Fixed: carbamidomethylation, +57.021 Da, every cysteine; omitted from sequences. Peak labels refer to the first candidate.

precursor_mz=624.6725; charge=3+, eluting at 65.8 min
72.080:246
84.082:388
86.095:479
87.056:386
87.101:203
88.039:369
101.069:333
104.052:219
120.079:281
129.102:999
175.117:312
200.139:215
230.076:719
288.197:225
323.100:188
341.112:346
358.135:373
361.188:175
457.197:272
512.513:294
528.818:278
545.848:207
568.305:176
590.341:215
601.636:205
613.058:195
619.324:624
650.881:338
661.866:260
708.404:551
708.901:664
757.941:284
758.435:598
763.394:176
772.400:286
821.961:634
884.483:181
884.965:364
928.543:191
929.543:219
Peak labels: b2 = 230.076 | y12++ M+1 = 708.901 | y14++ = 821.961 | y12++ = 708.404 | immonium L/I = 86.095 | immonium K-NH3 = 84.082 | a1 = 87.056 | b3 = 358.135 | immonium D = 88.039 | b3-NH3 = 341.112 | y11++ = 650.881 | immonium Q = 101.069 | y1 = 175.117 | y13++ = 757.941 | y9++ = 528.818 | b4 = 457.197 | immonium V = 72.080 | y8 M+1 = 929.543 | immonium M = 104.052 | y8 = 928.543
Proposed peptide: NDQVDLMKPDTTIILR
How sure: 0.90
Theoretical neutral mass: 1870.9822 Da
Precursor mass error: +7.2 ppm
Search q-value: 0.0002
Precursor neutral mass: 1870.996 Da
Order not shown by the fragments: N1-D2, L6-M7, P9-L15

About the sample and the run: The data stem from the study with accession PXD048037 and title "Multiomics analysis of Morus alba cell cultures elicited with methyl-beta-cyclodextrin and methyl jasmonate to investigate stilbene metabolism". Biological source: Morus alba. Morus alba cell suspension cultures were elicited with methyl-beta-cyclodextrin plus methyl jasmonate to study stilbene biosynthesis. Elicited and control cultures were sampled over a time course, and label-free proteomics was run at 24, 48 and 72 hours alongside RNA-seq used to reannotate the genome. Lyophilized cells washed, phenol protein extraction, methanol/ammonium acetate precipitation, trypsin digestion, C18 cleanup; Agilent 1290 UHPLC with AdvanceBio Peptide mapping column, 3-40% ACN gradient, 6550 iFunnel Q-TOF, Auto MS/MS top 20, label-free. Conditions of this sample: material: suspension culture cells; extract: total protein, phenol extraction, tryptic digest; time: 72 h. The protease used was trypsin. Which instrument and fragmentation? 6550 iFunnel Q-TOF LC/MS and CID.